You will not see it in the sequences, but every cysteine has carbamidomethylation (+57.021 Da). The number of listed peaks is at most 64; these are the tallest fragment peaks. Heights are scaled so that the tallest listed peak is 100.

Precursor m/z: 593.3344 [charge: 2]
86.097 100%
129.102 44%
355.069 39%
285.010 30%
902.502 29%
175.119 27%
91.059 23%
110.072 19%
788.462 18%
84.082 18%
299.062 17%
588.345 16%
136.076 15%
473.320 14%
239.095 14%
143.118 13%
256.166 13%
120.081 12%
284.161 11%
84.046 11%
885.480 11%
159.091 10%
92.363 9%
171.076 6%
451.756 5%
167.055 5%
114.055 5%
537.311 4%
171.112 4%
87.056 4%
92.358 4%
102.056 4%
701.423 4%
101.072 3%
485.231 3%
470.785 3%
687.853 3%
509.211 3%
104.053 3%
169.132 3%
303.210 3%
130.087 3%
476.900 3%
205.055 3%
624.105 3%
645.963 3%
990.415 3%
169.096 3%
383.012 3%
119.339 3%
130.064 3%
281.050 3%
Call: [+42.0106]-AGLNSLDAVKR
Chance of being right: 99%
Formula: C50H88N16O17 | Theoretical neutral mass: 1184.6513 Da | Matched intensity: 49% | Backbone bonds with an ion: 9 of 10 | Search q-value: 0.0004 | From protein: Tropomyosin alpha-4 chain isoform X2 (LOC106573547, A0A1S3MMW5) | Residues: 2-12 | Order taken from the database: A8-V9
Assigned peaks: 175.119 y1; 303.210 y2; 473.320 y4; 588.345 y5; 701.423 y6; 788.462 y7; 902.502 y8; 451.756 y8(2+); 114.055 b1; 171.076 b2; 284.161 b3; 485.231 b5; 885.480 y8-17; 256.166 a3; 143.118 int(GL-28); 171.112 int(GL); 84.082 imm. K-17; 86.097 imm. L/I; 87.056 imm. N

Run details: The sample was taken from Salmo salar. Recorded for this sample: material: skin mucus; time: 7 weeks of feeding. Protease used: trypsin. Setup: Q Exactive, HCD.